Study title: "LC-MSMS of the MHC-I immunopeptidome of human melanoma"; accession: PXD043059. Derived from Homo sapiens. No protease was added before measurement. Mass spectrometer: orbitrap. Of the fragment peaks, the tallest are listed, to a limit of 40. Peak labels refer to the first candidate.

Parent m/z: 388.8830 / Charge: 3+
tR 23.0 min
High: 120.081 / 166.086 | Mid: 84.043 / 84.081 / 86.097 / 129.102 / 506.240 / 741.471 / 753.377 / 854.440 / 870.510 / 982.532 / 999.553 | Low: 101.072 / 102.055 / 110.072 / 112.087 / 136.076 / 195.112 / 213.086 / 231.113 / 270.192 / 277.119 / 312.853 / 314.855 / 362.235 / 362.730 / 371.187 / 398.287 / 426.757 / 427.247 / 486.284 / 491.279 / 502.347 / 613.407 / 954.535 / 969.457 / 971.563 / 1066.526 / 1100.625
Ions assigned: 120.081 [Imm-F], 166.086 [y(1)], 999.553 [b(8)], 86.097 [Imm-L/I], 870.510 [b(7)], 84.081 [Imm-K-NH3], 982.532 [b(8)-NH3], 741.471 [b(6)], 971.563 [a(8)], 362.730 [b(6)-NH3^2], 102.055 [Imm-E], 362.235 [b(6)-H2O^2], 427.247 [b(7)-NH3^2], 270.192 [b(2)], 277.119 [y(2)-H2O], 398.287 [b(3)], 613.407 [b(5)], 491.279 [b(8)-H2O^2], 426.757 [b(7)-H2O^2], 112.087 [Imm-R-NH3], 101.072 [Imm-Q]
Proposed sequence: RLKSKQEEF (prob. 99%)
Monoisotopic mass: 1163.6299 Da | Mass error: -2.3 ppm | Cleavages seen: 6 of 8 | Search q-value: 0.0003 | Taxon: Homo sapiens | Order not shown by the fragments: R1-L2, S4-K5